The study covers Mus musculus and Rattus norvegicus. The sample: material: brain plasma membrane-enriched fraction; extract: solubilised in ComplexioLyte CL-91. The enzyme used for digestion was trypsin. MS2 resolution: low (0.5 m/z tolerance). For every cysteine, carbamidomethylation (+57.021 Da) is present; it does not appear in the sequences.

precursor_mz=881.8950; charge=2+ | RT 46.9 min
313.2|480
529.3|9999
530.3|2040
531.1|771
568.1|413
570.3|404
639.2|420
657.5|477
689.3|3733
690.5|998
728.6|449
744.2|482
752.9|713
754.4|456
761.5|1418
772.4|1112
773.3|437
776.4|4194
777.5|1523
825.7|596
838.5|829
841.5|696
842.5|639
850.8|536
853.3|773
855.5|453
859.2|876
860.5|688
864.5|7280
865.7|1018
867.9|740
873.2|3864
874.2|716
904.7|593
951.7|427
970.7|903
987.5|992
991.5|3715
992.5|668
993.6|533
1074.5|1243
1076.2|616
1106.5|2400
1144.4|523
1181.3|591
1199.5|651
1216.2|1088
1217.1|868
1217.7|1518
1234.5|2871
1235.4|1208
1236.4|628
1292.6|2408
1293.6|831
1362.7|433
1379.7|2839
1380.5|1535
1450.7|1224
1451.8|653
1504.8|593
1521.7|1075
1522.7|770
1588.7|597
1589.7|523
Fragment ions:
ion	m/z
y4	529.3
y5 +C	689.3
y6 +S	776.4
y8 +SQ	991.5
y9 +D	1106.5
y10 +W	1292.6
y11 +S	1379.7
y12 +A	1450.7
y13 +A	1521.7
y13^2	761.5
b3 +LQA	313.2
b6 +ASW	657.5
b7 +D	772.4
b9 +SQ	987.5
b10 +S	1074.5
b11 +C	1234.5
b14 +PQE	1588.7
y11-NH3	1362.7
y13-NH3	1504.8
b6-H2O	639.2
b7-H2O	754.4
b8-H2O	841.5
b11-NH3	1217.7
prec-H2O^2	873.2
y4+i	530.3
b7+i	773.3
y6+i	777.5
y8+i	992.5
b11+i	1235.4
y10+i	1293.6
y11+i	1380.5
y12+i	1451.8
y13+i	1522.7
b14+i	1589.7
Best candidate: LQAASWDSQSCPQER
Chance of being right: 0.99
Chemical formula: C72H111N23O27S
Calculated monoisotopic mass: 1761.7740 Da
Error: +0.8 ppm
Matched intensity: 69%
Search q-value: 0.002